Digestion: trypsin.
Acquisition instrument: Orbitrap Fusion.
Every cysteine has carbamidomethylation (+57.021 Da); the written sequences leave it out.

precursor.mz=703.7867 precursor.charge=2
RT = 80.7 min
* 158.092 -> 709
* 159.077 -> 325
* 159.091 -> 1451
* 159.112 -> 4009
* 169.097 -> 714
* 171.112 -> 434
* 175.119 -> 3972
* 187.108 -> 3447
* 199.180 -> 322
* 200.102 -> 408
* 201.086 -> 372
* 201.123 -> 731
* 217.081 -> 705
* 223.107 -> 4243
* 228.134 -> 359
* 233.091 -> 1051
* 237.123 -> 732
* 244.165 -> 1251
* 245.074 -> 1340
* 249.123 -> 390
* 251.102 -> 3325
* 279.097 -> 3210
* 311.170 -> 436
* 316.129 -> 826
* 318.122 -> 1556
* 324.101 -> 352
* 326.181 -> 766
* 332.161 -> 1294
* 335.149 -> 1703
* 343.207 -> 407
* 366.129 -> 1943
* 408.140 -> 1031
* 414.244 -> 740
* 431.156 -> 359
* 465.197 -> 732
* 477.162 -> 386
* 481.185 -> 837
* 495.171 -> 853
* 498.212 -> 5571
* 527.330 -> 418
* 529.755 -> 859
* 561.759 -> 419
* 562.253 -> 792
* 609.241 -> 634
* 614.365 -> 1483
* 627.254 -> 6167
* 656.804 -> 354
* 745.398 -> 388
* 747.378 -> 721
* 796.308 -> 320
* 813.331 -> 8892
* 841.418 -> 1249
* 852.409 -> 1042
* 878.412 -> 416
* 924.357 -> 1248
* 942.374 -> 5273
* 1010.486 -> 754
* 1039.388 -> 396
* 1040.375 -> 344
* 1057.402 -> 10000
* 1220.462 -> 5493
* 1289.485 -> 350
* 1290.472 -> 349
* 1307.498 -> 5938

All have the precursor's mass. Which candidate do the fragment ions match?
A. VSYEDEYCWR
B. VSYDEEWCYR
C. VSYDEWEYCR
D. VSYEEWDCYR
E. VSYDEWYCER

Answer: C
In terms of matched b and y ions, the counts are 6 for A, 9 for B, 11 for C, 6 for D and 9 for E.

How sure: 99%
Marked peaks: y7 at 1057.402, y5 at 813.331, y4 at 627.254, y9 at 1307.498, y3 at 498.212, y8 at 1220.462, y6 at 942.374, int. SY-CO at 223.107, a2 at 159.112, y1 at 175.119, b2 at 187.108, int. SY at 251.102, int. YD at 279.097, int. SYD at 366.129, y2 at 335.149, y2-NH3 at 318.122, Imm-W at 159.091, int. DE at 245.074, b3-H2O at 332.161, y6-H2O at 924.357, int. SY-H2O at 233.091, int. YDE at 408.140, int. SYDE at 495.171, y3-NH3 at 481.185, int. EW at 316.129, b4 at 465.197, b2-H2O at 169.097, y1-NH3 at 158.092, int. DE-CO at 217.081, y4-H2O at 609.241, y7-H2O at 1039.388, int. DEW at 431.156, int. YC at 324.101, y9-H2O at 1289.485, y9-NH3 at 1290.472, y7-NH3 at 1040.375, y5-NH3 at 796.308